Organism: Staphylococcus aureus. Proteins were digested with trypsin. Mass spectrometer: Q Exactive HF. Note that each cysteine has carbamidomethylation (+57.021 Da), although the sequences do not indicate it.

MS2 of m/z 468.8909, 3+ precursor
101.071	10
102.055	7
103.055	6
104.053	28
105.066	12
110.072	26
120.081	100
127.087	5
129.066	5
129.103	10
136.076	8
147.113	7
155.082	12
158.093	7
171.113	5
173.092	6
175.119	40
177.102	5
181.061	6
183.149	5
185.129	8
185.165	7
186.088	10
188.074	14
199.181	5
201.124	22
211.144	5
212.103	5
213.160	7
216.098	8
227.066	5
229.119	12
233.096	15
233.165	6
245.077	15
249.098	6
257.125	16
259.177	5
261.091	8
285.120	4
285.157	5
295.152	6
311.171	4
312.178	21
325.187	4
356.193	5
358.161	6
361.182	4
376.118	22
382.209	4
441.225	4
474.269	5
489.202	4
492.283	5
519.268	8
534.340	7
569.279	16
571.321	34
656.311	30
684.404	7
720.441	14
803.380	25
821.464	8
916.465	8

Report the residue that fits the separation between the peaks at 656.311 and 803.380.
The observed gap, 147.069, agrees with the residue mass of phenylalanine (F), 147.068.

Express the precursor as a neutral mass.
1403.651 Da, which is the difference m/z − 1.00728 multiplied by 3.

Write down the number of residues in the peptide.
12 amino acid residues.

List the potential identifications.
MEDIIFSGAEHR, 0.99

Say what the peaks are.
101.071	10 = int. GA-CO
102.055	7 = imm E
103.055	6 = unassigned
104.053	28 = imm M
105.066	12 = unassigned
110.072	26 = imm H
120.081	100 = imm F
127.087	5 = unassigned
129.066	5 = int. GA
129.103	10 = unassigned
136.076	8 = unassigned
147.113	7 = unassigned
155.082	12 = unassigned
158.093	7 = y1-NH3
171.113	5 = unassigned
173.092	6 = unassigned
175.119	40 = y1
177.102	5 = unassigned
181.061	6 = unassigned
183.149	5 = unassigned
185.129	8 = unassigned
185.165	7 = unassigned
186.088	10 = unassigned
188.074	14 = unassigned
199.181	5 = unassigned
201.124	22 = int. DI-CO
211.144	5 = unassigned
212.103	5 = unassigned
213.160	7 = unassigned
216.098	8 = int. SGA
227.066	5 = int. ED-H2O
229.119	12 = int. DI
233.096	15 = a2
233.165	6 = unassigned
245.077	15 = int. ED
249.098	6 = unassigned
257.125	16 = unassigned
259.177	5 = unassigned
261.091	8 = b2
285.120	4 = unassigned
285.157	5 = unassigned
295.152	6 = y2-NH3
311.171	4 = unassigned
312.178	21 = y2
325.187	4 = unassigned
356.193	5 = unassigned
358.161	6 = int. EDI
361.182	4 = unassigned
376.118	22 = b3
382.209	4 = unassigned
441.225	4 = y3
474.269	5 = unassigned
489.202	4 = b4
492.283	5 = unassigned
519.268	8 = unassigned
534.340	7 = unassigned
569.279	16 = y5
571.321	34 = unassigned
656.311	30 = y6
684.404	7 = unassigned
720.441	14 = unassigned
803.380	25 = y7
821.464	8 = unassigned
916.465	8 = y8

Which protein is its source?
Chromosome partition protein Smc (smc, A0AAN1ZNG0), residues 62 to 73; the same sequence is also encoded elsewhere (other genes: 3).

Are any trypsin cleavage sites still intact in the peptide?
None were missed.

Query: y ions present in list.
y1, y2, y3, y5, y6, y7 and y8.

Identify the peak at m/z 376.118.
For m/z 376.118, the assignment is b3: the first 3 residues (MED), charge 1+.